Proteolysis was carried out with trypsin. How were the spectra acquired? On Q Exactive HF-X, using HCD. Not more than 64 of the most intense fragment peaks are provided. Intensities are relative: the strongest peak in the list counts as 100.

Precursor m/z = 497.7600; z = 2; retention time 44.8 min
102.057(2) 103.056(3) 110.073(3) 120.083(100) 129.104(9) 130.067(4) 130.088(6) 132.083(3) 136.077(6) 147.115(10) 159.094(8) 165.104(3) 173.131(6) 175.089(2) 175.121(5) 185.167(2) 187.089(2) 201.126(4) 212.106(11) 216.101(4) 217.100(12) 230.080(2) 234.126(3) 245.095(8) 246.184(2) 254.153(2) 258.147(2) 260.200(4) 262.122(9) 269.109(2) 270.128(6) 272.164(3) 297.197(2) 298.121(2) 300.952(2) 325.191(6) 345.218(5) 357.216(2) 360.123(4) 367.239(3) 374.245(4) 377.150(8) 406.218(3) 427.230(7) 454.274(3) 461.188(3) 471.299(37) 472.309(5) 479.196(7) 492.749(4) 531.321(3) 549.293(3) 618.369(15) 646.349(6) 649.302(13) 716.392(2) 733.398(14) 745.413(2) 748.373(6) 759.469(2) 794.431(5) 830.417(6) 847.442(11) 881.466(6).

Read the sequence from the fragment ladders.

The neutral mass calculated from the precursor m/z 497.7600 and charge 2+ is 993.505 Da.

The y ladder begins at 19.018 (water plus a proton) and is read from the C-terminus:
y1 147.115: +128.097 = K
y2 260.200: +113.085 = L/I
y3 374.245: +114.045 = N
y4 471.299: +97.054 = P
y5 618.369: +147.070 = F
y6 733.398: +115.029 = D
y7 847.442: +114.044 = N
Gap between the last y ion and the whole peptide (MH+): 147.07 = F

b series (read from the N-terminus; start 1.007, a proton):
b2 262.122: +261.115 = a gap consistent with F + N
b3 377.150: +115.028 = D

Matched to FNDFPNIK, 993.492 Da calc. The ladders do not distinguish L from I.

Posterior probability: 99%
Annotation: 147.12 (y1), 260.20 (y2), 374.25 (y3), 471.30 (y4), 618.37 (y5), 733.40 (y6), 847.44 (y7), 262.12 (b2), 377.15 (b3), 129.10 (y1-H2O), 130.09 (y1-NH3), 357.22 (y3-NH3), 454.27 (y4-NH3), 830.42 (y7-NH3), 245.10 (b2-NH3), 360.12 (b3-NH3), 234.13 (a2), 212.11 (internal PN), 230.08 (internal ND), 325.19 (internal PNI), 120.08 (immonium F)